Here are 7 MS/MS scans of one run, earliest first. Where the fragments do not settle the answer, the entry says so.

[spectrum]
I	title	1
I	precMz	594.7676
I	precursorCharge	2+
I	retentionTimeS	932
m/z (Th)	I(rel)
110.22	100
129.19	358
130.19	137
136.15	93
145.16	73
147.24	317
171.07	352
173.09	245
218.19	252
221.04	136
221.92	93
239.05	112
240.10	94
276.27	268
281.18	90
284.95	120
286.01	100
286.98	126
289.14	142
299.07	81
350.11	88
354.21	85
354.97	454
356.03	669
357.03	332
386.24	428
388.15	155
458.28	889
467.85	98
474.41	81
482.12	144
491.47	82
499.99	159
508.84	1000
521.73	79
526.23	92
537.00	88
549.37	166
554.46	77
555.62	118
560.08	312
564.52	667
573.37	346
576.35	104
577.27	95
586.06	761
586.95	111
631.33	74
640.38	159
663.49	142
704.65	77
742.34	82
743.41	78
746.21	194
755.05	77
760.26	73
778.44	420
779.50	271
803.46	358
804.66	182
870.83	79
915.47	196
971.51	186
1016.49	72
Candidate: [+43.0058]-ETHDNYPAAK
Assignment confidence: favoured, 80%
Matched peaks:
110.22,imm H
129.19,y1-H2O
136.15,imm Y
145.16,a1
147.24,y1
173.09,b1
218.19,y2
289.14,y3
386.24,y4
458.28,y8^2
508.84,y9^2
521.73,b9^2
526.23,b4
549.37,y5
586.06,precursor-H2O^2
640.38,b5
663.49,y6
778.44,y7
779.50,y7 isotope
803.46,b6
915.47,y8
971.51,b8
1016.49,y9

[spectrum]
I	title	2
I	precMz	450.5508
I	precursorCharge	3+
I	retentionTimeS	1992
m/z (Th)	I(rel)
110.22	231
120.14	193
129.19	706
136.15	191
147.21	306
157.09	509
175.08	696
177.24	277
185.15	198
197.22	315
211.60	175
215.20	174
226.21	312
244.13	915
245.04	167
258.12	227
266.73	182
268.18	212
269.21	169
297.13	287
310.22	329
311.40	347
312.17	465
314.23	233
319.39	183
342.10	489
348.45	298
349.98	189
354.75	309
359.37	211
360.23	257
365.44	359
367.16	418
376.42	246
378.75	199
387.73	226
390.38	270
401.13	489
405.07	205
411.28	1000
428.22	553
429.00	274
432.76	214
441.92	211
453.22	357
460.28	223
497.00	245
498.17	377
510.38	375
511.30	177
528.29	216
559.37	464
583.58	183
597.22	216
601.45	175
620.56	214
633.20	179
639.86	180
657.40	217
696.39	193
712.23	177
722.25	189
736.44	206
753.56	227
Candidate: [+43.0058]-EHGMVDQVVHR
Assignment confidence: favoured, 80%
Matched peaks:
110.22,imm H
157.09,y1-H2O
175.08,y1
310.22,b2
312.17,y2
367.16,b3
411.28,y3
498.17,b4
510.38,y4
597.22,b5
712.23,b6
736.44,y6-NH3
753.56,y6

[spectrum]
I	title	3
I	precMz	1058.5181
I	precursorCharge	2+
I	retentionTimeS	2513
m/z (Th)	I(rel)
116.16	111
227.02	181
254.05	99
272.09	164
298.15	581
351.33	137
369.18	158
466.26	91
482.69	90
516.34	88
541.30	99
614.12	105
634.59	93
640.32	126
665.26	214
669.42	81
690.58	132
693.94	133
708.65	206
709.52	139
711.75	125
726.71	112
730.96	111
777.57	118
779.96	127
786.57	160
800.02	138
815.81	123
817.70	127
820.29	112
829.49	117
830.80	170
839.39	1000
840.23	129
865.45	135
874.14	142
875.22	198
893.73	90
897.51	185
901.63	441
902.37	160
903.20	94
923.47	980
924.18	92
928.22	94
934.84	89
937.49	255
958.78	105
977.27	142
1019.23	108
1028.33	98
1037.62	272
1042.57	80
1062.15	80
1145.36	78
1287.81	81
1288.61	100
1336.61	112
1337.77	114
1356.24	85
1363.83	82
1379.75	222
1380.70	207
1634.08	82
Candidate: [+43.0058]-EAAPAPEAPSSAEEAPAPKPR
Assignment confidence: outside chance, 25%
Next best: EAAPAPEAPSSAEEAPAPK[+43.0058]PR [outside chance, 5%]
Positional isomers that this scan does not fully resolve.
Matched peaks (best match):
254.05,y2-H2O
272.09,y2
665.26,y6
817.70,y16^2
865.45,y8
901.63,y18^2
1336.61,y13
1337.77,y13 isotope

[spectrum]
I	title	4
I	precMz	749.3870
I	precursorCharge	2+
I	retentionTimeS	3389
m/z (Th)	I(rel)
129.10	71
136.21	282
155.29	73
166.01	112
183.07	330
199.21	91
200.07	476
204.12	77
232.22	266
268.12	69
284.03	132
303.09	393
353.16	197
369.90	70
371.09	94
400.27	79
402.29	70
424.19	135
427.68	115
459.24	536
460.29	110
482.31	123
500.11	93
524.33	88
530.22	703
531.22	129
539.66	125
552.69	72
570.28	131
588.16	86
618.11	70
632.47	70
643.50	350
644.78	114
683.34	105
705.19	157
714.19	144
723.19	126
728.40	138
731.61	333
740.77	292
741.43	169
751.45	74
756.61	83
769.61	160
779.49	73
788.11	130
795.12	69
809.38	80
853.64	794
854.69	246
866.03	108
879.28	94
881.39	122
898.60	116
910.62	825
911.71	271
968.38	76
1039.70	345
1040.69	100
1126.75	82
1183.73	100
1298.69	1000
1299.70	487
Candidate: AQN[+0.9840]GSEGPLLAGVAGR
Assignment confidence: secure, 98%
Explained intensity: 66%
Order not shown by the fragments: A11-G12, G15-R16
Matched peaks:
183.07,b2-NH3
200.07,b2
232.22,y2
303.09,y3
402.29,y4
427.68,y9^2
459.24,y5 or b5
530.22,y6
531.22,y6 isotope
570.28,b6-H2O
588.16,b6
643.50,y7
714.19,y15^2
740.77,precursor-H2O^2
756.61,y8
853.64,y9
854.69,y9 isotope
910.62,y10
911.71,y10 isotope
968.38,b10
1039.70,y11
1040.69,y11 isotope
1126.75,y12
1183.73,y13
1298.69,y14
1299.70,y14 isotope

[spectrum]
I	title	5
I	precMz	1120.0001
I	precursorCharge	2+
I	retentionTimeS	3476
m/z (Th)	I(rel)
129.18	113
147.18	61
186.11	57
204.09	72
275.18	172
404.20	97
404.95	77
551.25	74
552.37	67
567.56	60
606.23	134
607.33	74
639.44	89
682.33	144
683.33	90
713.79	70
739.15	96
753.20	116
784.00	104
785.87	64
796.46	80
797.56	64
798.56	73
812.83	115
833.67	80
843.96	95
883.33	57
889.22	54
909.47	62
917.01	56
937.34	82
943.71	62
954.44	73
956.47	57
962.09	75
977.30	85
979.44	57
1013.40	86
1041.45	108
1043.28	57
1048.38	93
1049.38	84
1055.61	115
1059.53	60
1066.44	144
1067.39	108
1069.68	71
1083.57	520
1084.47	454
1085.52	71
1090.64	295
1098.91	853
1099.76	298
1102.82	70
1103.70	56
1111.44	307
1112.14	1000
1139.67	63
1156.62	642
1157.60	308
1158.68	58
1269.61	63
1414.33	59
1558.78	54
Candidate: [+43.0058]-FYRGDTGNEPPENLSDEAGK
Assignment confidence: favoured, 75%
Matched peaks:
129.18,y1-H2O
147.18,y1
186.11,y2-H2O
204.09,y2
275.18,y3
404.20,y4
606.23,y6
639.44,b11^2
682.33,b5
937.34,b8-NH3
943.71,y18^2
954.44,b8
1041.45,y10-H2O
1055.61,a9
1059.53,y10
1066.44,b9-NH3
1067.39,b9-NH3 isotope
1083.57,b9
1084.47,b9 isotope
1111.44,precursor-H2O^2
1139.67,y11-NH3
1156.62,y11
1157.60,y11 isotope

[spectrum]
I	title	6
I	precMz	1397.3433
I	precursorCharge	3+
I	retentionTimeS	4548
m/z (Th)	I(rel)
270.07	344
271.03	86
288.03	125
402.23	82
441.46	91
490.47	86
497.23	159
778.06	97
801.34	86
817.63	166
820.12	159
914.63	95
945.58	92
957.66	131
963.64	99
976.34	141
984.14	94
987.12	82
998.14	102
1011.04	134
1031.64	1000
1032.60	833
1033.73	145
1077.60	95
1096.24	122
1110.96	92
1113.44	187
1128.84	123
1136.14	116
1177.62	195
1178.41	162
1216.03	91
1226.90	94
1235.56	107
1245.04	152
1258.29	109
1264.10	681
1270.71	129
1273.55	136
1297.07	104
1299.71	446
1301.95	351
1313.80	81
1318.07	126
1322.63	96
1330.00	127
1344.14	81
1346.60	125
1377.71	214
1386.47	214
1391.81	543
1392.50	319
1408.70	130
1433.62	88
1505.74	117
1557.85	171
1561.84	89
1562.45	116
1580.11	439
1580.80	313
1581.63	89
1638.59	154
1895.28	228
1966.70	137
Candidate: STVIGGVNADYSVLTDKDEAGNRQTHWQDPWLFAQN[+0.9840]R
Assignment confidence: outside chance, 25%
Next best: STVIGGVNADYSVLTDKDEAGN[+0.9840]RQTHWQDPWLFAQNR [outside chance, 25%]; STVIGGVNADYSVLTDKDEAGNRQ[+0.9840]THWQDPWLFAQNR [outside chance, 10%]; STVIGGVNADYSVLTDKDEAGNRQTHWQ[+0.9840]DPWLFAQNR [outside chance, 10%]
Positional isomers that this scan does not fully resolve.
Matched peaks (best match):
270.07,b3-H2O
288.03,b3
497.23,b6-H2O
914.63,y14^2 or b10
1077.60,b11
1113.44,y18^2
1235.56,y20^2 or a13
1245.04,y32^3
1264.10,y33^3
1297.07,b25^2
1299.71,y21^2
1301.95,y34^3
1580.11,b29^2
1580.80,y12-H2O
1581.63,y12-H2O isotope
1638.59,y27^2
1895.28,y33^2

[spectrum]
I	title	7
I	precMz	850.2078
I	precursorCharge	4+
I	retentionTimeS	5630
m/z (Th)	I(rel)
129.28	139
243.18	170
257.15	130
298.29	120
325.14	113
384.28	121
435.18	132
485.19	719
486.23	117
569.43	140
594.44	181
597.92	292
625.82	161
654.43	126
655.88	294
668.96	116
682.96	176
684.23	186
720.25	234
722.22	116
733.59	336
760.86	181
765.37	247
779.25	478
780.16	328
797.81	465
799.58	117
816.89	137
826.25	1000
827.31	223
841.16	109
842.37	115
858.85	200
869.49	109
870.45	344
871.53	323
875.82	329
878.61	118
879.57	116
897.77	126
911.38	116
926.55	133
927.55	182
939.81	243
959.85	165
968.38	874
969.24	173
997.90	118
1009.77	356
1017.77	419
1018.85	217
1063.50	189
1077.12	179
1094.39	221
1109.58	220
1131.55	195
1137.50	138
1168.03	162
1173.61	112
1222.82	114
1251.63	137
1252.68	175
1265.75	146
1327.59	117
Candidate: none found

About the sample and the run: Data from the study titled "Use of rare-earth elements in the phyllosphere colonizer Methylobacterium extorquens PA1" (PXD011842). Sample organism: Methylorubrum extorquens PA1. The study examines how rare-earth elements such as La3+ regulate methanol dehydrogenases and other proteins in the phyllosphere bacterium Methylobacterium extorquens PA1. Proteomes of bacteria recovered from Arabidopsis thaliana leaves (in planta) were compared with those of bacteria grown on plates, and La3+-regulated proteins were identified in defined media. Sample conditions: strain: PA1; material: bacterial cells. Proteins were subjected to digestion with trypsin. Run on Orbitrap Fusion, fragmented with HCD. Fragment masses are of low resolution, good to about 0.5 m/z.